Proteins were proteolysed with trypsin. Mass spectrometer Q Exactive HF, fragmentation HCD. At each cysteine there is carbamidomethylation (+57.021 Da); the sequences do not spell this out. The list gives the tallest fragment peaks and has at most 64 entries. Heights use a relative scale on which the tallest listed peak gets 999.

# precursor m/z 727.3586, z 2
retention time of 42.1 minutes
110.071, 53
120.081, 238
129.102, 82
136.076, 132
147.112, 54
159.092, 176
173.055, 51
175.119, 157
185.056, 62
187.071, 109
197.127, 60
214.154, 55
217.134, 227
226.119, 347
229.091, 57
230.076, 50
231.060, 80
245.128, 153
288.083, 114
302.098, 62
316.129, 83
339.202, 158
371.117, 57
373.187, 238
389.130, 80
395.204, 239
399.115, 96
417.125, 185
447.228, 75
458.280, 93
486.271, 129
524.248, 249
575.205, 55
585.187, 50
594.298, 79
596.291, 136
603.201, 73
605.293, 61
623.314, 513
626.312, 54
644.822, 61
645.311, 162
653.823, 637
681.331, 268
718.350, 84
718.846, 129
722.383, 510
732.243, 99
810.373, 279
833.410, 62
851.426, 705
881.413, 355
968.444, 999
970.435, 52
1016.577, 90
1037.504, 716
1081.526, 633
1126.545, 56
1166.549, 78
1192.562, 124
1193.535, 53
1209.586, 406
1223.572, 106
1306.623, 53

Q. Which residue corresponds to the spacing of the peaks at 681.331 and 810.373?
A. With a residue mass of 129.043, glutamate (E) matches the gap of 129.042.

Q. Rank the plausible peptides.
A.
1. FPQLSAESFANSR	99%

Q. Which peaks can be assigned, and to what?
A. 175.119 is y1 | 447.228 is y4 | 594.298 is y5 | 681.331 is y6 | 810.373 is y7 | 881.413 is y8 | 968.444 is y9 | 1081.526 is y10 | 1209.586 is y11 | 605.293 is y11^2 | 653.823 is y12^2 | 245.128 is b2 | 373.187 is b3 | 486.271 is b4 | 1192.562 is b11 | 596.291 is y11-H2O^2 | 644.822 is y12-H2O^2 | 645.311 is y12-NH3^2 | 217.134 is a2 | 718.350 is precursor-H2O^2 | 718.846 is precursor-NH3^2 | 226.119 is internal-PQ | 339.202 is internal-PQL | 626.312 is internal-PQLSAE | 120.081 is immonium F

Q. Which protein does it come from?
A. Fatty acid synthase (FASN, A0A8D3E6B7), residues 1758 to 1770 (shared; other genes: 1).

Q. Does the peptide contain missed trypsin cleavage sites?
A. It has none.

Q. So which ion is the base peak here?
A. m/z: 968.444 | Ion: y9 | Description: the last 9 residues (SAESFANSR), charge 1+